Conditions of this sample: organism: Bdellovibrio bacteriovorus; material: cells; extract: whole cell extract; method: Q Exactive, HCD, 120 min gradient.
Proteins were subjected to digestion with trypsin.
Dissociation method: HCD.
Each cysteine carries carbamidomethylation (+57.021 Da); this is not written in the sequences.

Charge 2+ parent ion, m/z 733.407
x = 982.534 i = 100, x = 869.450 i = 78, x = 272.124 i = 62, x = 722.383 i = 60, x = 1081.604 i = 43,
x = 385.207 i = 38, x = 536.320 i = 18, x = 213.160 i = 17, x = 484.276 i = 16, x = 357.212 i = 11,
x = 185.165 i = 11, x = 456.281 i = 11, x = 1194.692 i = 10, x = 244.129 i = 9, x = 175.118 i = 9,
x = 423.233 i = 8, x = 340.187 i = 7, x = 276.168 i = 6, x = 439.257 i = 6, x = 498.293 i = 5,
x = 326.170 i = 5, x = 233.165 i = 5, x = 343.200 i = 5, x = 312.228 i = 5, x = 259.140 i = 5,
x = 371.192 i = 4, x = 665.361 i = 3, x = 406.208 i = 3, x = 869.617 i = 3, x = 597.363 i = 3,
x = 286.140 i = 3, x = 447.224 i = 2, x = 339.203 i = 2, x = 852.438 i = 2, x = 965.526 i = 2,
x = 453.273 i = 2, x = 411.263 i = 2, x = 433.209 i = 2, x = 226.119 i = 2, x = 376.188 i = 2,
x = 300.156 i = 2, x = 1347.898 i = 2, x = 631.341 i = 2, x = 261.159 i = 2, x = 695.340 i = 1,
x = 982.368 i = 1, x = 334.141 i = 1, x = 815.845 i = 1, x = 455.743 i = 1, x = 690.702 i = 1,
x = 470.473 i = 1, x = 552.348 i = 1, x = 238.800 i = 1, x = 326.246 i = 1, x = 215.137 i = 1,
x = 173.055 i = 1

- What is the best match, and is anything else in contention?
  GDVLVLFGELFTR
Estimated probability: 99%

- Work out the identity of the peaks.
  175.118 [y1]; 276.168 [y2]; 423.233 [y3]; 536.320 [y4]; 665.361 [y5]; 722.383 [y6]; 869.450 [y7]; 982.534 [y8]; 1081.604 [y9]; 1194.692 [y10]; 173.055 [b2]; 272.124 [b3]; 385.207 [b4]; 484.276 [b5]; 597.363 [b6]; 259.140 [y2-NH3]; 406.208 [y3-NH3]; 244.129 [a3]; 357.212 [a4]; 456.281 [a5]; 185.165 [internal-VL-CO]; 213.160 [internal-VL]; 233.165 [internal-LF-CO]; 261.159 [internal-LF]; 300.156 [internal-GEL]; 312.228 [internal-VLV]; 326.246 [internal-LVL]; 334.141 [internal-FGE]; 447.224 [internal-LFGE]

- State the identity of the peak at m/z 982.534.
  The ion observed at m/z 982.534 is y8. It represents the last 8 residues (LFGELFTR), charge 1+.

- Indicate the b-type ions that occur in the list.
  b2, b3, b4, b5 and b6.

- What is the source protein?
  Uncharacterized protein (B9G79_07285, A0A1Z3ND90, Bdellovibrio bacteriovorus), residues 19 to 31.

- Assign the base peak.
  For m/z 982.534, the assignment is y8: the last 8 residues (LFGELFTR), charge 1+.